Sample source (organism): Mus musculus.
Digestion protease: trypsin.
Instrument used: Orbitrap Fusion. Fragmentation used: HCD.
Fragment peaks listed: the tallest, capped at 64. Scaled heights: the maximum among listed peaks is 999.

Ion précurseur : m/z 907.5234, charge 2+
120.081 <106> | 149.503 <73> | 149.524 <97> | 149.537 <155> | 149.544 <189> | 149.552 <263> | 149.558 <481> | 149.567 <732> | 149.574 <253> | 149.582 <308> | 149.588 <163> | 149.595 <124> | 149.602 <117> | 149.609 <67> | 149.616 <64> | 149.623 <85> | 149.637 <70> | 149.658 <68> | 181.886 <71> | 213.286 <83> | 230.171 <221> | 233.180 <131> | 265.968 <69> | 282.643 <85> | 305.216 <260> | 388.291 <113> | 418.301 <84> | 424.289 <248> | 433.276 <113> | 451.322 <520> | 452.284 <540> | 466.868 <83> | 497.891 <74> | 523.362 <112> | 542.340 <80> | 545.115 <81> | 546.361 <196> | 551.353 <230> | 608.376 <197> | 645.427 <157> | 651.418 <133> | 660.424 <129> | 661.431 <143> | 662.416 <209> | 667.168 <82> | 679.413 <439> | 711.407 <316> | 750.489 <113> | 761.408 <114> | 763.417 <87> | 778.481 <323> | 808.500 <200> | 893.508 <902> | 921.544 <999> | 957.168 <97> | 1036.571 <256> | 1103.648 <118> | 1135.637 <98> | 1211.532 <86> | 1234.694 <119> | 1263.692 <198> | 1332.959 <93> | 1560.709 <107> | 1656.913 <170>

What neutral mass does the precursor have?
1813.032 Da; that is (m/z − 1.00728) times 2.

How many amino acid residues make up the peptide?
It has 11 residues.

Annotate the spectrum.
451.32 = y1, 711.41 = y3, 921.54 = y5, 1036.57 = y6, 1135.64 = y7, 1263.69 = y9, 452.28 = b1, 551.35 = b2, 608.38 = b3, 679.41 = b4, 778.48 = b5, 893.51 = b6, 1103.65 = b8, 1234.69 = b9, 424.29 = a1, 523.36 = a2, 651.42 = a4, 750.49 = a5, 120.08 = imm F, 305.22 = tag ion

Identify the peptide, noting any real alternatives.
(+304.21)-FVGAVDPIMEK(+304.21)
Chance of being right: 0.99